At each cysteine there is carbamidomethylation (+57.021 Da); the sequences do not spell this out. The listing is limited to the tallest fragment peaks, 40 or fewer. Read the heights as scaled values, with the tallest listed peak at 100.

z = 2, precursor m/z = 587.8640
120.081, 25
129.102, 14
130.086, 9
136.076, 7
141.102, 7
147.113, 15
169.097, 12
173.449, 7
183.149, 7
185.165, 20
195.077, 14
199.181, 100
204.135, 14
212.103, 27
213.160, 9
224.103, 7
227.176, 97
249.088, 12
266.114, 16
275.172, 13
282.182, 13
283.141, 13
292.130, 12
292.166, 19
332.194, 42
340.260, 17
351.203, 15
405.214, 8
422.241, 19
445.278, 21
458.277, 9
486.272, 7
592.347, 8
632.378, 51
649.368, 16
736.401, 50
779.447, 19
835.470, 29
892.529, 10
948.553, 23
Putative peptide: ILLVSGFLGAGK
Estimated confidence: 99%
Protein: CobW/P47K family protein (HMPREF0397_1388, D5RDV3)
Organism: Fusobacterium nucleatum
Precursor neutral mass: 1173.713 Da
Order taken from the database: none
Peaks accounted for:
mz,ion
147.11,y(1) +K
204.14,y(2) +G
275.17,y(3) +A
332.19,y(4) +G
445.28,y(5) +L
592.35,y(6) +F
649.37,y(7) +G
736.40,y(8) +S
835.47,y(9) +V
948.55,y(10) +L
227.18,b(2) +IL
340.26,b(3) +L
129.10,y(1)-H2O
130.09,y(1)-NH3
199.18,a(2)
185.17,LV-CO internal
213.16,LV internal
292.13,SGF internal
405.21,SGFL internal
120.08,Imm-F

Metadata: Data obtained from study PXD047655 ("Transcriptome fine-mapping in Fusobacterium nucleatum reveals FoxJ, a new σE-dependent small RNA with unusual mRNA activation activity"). Taxonomy: Fusobacterium nucleatum subsp. nucleatum ATCC 23726. Experimental condition: strain: ATCC 23726; material: cells; genome: NZ_CP028109.1. Digestion was done with trypsin. Measured on Orbitrap Fusion (HCD).